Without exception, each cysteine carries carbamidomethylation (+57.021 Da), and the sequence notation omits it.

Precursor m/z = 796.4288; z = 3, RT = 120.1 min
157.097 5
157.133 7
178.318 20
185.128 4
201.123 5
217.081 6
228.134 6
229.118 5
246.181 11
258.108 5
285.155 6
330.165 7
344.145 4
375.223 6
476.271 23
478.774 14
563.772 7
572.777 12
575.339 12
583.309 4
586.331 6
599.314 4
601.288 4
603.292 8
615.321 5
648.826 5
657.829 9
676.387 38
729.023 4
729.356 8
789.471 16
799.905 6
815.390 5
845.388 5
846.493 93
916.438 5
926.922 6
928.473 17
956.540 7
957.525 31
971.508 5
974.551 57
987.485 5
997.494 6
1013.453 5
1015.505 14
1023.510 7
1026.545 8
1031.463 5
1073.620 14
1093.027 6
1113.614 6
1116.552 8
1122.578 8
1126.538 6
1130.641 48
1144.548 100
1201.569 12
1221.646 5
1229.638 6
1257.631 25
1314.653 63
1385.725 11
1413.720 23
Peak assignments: y2 (246.181), y3 (375.223), y4 (476.271), y5 (575.339), y6 (676.387), y7 (789.471), y8 (846.493), y9 (974.551), y10 (1073.620), y11 (1130.641), b2 (229.118), b3 (344.145), b5 (599.314), b7 (815.390), b8 (928.473), b9 (1015.505), b10 (1144.548), b10²⁺ (572.777), b11 (1257.631), b12 (1314.653), b12²⁺ (657.829), b13 (1413.720), b15²⁺ (799.905), y9-H2O (956.540), y9-NH3 (957.525), y9-H2O²⁺ (478.774), y11-NH3 (1113.614), b9-H2O (997.494), b10-H2O (1126.538), b10-H2O²⁺ (563.772), b12-H2O²⁺ (648.826), a2 (201.123), a10 (1116.552), a11 (1229.638), a13 (1385.725), internal GV (157.097), internal ES (217.081), internal VQ (228.134), internal GVQ (285.155), internal ESL (330.165)
Candidates, best first:
1. LDDVRESLSEIGVQGITVTEVK (99%)
Mods: none | Chemical formula: C102H175N27O38 | Calculated mass: 2386.2591 Da | Precursor error: +2.3 ppm | Share of listed intensity explained: 83% | Cleavages seen: 17 of 21 | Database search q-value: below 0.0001 | Order not shown by the fragments: L1-D2, V4-R5, E6-S7, V21-K22
Likely co-fragmented peptide: ADAIVVLENDLYTR, charge 2, m/z 796.42; its peaks: b3 (258.108), y8 (1023.510), y9 (1122.578), y10 (1221.646)

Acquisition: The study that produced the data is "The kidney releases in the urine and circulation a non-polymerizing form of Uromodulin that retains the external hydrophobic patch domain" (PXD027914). Sample details: organism: Homo sapiens; method: Orbitrap Fusion Lumos, trypsin digest, EThcD. Digestion was done with trypsin. The spectra were recorded with HCD fragmentation.